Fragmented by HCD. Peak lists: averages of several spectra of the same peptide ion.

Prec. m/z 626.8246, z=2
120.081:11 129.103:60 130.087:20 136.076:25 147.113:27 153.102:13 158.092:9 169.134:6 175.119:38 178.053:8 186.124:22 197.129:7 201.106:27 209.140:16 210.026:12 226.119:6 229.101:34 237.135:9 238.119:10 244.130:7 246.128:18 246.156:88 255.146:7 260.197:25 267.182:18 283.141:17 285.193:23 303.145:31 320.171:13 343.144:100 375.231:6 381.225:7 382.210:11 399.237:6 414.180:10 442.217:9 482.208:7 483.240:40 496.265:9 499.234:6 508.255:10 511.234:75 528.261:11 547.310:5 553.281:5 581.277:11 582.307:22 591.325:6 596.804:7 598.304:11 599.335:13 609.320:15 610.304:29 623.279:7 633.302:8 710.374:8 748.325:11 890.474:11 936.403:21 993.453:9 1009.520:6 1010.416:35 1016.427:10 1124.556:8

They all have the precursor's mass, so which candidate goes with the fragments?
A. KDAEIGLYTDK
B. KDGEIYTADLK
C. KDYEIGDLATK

B = KDGEIYTADLK. Matching the b and y ions to the spectrum gives 7 for A, 9 for B and 5 for C.

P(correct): 0.99
What each peak is: 147.11: y1, 260.20: y2, 375.23: y3, 547.31: y5, 710.37: y6, 1009.52: y9, 1124.56: y10, 244.13: b2, 993.45: b9, 129.10: y1-H2O, 130.09: y1-NH3, 496.27: y9-H2O²⁺, 226.12: b2-H2O, 283.14: b3-H2O, 136.08: immonium Y